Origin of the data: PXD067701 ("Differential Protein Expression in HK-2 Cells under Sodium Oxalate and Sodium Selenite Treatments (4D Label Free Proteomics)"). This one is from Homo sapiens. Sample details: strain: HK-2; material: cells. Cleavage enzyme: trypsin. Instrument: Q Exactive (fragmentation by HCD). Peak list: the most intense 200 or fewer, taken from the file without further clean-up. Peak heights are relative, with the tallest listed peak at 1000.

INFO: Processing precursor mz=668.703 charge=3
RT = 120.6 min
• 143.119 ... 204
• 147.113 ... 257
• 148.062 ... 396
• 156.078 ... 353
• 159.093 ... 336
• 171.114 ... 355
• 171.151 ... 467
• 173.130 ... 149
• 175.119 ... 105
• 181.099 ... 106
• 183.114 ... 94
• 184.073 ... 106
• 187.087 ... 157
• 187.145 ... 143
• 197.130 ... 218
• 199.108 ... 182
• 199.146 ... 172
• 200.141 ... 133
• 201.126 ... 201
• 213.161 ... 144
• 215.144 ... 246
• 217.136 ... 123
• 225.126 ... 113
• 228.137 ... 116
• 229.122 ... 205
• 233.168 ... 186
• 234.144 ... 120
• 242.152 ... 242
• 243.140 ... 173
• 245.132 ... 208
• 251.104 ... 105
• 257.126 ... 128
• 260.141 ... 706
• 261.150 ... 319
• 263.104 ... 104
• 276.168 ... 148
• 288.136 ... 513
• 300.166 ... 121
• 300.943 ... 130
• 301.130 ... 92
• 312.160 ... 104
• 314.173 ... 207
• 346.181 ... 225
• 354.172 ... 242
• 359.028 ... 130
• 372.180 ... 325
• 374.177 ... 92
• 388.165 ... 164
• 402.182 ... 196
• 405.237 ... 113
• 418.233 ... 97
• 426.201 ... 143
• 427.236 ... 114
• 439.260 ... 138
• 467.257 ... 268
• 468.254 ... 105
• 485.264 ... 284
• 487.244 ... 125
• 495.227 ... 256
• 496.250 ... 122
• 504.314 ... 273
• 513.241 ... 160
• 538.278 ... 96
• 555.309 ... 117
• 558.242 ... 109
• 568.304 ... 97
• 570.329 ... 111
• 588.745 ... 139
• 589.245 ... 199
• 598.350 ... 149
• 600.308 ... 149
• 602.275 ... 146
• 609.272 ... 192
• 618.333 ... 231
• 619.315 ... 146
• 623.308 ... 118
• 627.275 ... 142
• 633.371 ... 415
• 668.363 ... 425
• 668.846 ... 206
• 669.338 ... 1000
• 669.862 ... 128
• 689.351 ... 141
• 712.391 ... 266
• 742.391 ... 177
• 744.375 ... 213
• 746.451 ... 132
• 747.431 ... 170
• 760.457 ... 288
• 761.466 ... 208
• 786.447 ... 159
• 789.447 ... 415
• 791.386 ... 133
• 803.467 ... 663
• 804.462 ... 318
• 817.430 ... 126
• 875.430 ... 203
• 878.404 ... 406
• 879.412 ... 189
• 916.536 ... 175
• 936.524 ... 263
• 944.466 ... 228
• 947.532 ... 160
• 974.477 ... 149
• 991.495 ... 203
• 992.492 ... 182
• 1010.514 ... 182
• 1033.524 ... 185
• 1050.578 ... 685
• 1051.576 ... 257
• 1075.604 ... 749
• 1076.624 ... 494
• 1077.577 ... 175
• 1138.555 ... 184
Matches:
- VVDFIDEGVNIGLEVK(carb)SK	40%
Observed mass: 2003.087 Da
Ion assignments:
ion	m/z
y1	147.113
a2	171.151
b2	199.146
y2	234.144
b3	314.173
y4	504.314
b6	689.351
y6	746.451
y7-17	786.447
y7	803.467
b8	875.430
y8	916.536
b9	974.477